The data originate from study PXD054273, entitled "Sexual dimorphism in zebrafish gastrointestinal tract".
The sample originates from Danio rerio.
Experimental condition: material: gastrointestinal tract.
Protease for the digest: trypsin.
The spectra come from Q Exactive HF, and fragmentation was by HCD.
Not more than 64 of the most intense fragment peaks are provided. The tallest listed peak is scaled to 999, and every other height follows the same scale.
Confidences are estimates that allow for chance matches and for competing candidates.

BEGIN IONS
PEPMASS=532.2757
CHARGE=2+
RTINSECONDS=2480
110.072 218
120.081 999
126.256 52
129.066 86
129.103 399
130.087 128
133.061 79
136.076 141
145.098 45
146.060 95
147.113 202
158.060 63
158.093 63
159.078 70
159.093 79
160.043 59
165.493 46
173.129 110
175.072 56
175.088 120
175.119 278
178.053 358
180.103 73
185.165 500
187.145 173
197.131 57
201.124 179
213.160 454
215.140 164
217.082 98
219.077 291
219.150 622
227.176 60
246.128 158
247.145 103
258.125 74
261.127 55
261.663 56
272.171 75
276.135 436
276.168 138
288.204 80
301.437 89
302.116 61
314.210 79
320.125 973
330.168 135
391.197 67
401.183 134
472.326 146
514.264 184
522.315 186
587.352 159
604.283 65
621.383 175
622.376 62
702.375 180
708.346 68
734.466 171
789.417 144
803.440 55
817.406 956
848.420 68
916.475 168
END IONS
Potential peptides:
#1 FVDDDALIR | 0.99
Modifications: none
Elemental formula: C47H74N12O16
Precursor error: +2.1 ppm
Matched intensity: 32%
Bond coverage: 7 of 8
Species: Danio rerio
Neutral mass: 1062.537 Da
Residues whose order the peaks leave open: A6-L7
Labelled peaks:
  175.119 y1
  288.204 y2
  472.326 y4
  587.352 y5
  702.375 y6
  817.406 y7
  916.475 y8
  247.145 b2
  158.093 y1-NH3
  219.150 a2
  120.081 imm. F